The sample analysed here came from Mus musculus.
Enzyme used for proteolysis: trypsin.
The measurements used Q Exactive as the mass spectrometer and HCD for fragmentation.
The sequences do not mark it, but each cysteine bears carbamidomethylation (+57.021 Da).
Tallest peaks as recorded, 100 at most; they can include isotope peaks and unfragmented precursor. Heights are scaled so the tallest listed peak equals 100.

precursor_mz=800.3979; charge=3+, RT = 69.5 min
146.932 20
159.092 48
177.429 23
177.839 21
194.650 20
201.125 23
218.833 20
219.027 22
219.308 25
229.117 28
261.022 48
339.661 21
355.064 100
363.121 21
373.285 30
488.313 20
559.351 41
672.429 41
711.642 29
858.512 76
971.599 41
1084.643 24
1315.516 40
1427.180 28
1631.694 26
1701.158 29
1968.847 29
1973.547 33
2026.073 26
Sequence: LDSNALHCDCEILWLADLLK
Estimated confidence: 90%
Mods: only the fixed ones
Theoretical neutral mass: 2398.1661 Da
Mass error: +2.4 ppm
Share of listed intensity explained: 41%
Cleavages seen: 8 of 19
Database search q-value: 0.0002
From protein: Peroxidasin homolog (Pxdn, Q3UQ28)
Location: 186-205
Species: Mus musculus
Residues the ladder does not order: L1-D2, S3-E11, L18-K20
Fragment matches:
- 858.51: y7
- 159.09: immonium W
- 971.60: y8
- 559.35: y5
- 672.43: y6
- 1315.52: b11
- 373.29: y3
- 229.12: b2
- 201.13: a2
- 488.31: y4